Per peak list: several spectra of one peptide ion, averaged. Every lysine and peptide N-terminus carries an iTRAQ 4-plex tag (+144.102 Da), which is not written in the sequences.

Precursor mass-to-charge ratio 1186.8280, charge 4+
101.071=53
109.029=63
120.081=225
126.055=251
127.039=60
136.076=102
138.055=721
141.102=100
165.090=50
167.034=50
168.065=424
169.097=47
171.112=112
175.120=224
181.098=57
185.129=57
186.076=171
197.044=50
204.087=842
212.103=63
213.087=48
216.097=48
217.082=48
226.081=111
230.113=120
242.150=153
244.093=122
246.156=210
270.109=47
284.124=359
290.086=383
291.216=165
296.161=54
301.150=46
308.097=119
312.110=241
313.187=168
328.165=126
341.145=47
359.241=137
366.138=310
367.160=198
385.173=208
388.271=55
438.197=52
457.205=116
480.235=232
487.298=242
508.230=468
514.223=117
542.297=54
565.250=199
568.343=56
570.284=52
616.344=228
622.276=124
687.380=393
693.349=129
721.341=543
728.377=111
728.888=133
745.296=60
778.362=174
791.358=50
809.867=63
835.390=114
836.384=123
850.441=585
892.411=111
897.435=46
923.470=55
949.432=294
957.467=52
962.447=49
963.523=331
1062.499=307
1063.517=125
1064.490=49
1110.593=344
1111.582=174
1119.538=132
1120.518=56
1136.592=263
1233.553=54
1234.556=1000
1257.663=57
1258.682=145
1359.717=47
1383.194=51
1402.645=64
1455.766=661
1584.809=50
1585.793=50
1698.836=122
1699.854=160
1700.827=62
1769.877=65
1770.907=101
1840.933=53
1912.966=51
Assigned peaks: y1 +R (175.120) | y2 +A (246.156) | y3 +L (359.241) | y4 +Q (487.298) | y5 +E (616.344) | y6 +A (687.380) | y7 +Y (850.441) | y8 +L (963.523) | y9 +F (1110.593) | y10 +F (1257.663) | y12 +PT (1455.766) | y12^2+ (728.377) | y13 +E (1584.809) | y14 +N (1698.836) | y15 +A (1769.877) | y16 +A (1840.933) | b1 +S[Phospho] (312.110) | b3 +PV (508.230) | b4 +G (565.250) | b5 +G (622.276) | b6 +V (721.341) | b7 +G (778.362) | b8 +G (835.390) | b9 +G (892.411) | b10 +G (949.432) | b11 +L (1062.499) | b12 +G (1119.538) | b13 +D (1234.556) | b15 +PA (1402.645) | b13-H3PO4 (1136.592) | a3 (480.235) | a6 (693.349) | internal PA-CO (141.102) | internal PA (169.097) | internal GL (171.112) | internal AL (185.129) | internal TQ-H2O (212.103) | internal DP (213.087) | internal NE-CO (216.097) | internal DT (217.082) | internal NE-H2O (226.081) | internal TQ (230.113) | internal LQ (242.150) | internal NE (244.093) | internal GDP (270.109) | internal DPA (284.124) | internal TQA (301.150) | internal QAL (313.187) | internal AAAN (328.165) | internal NEP (341.145) | internal PADT (385.173) | immonium Q (101.071) | immonium F (120.081) | immonium Y (136.076) | y12^2+ 13C (728.888) | b8 13C (836.384) | b11 13C (1063.517) | y9 13C (1111.582) | y13 13C (1585.793) | y14 13C (1699.854) | y15 13C (1770.907)
Best candidate: S[Phospho]PVGGVGGGGLGDPADTASSDSLTQALQLAAANEPTFFLYAEQLAR
Conf.: near certain, 99%
PTMs: phosphorylation on S1
Theoretical neutral mass: 4743.2827 Da
Share of listed intensity explained: 68%
Cleavages seen: 28 of 45
Species: Mus musculus
Order taken from the database: P2-V3, P14-A15, D16-A30, P35-T36

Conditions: The sample was taken from Mus musculus. Fragmentation was carried out by HCD.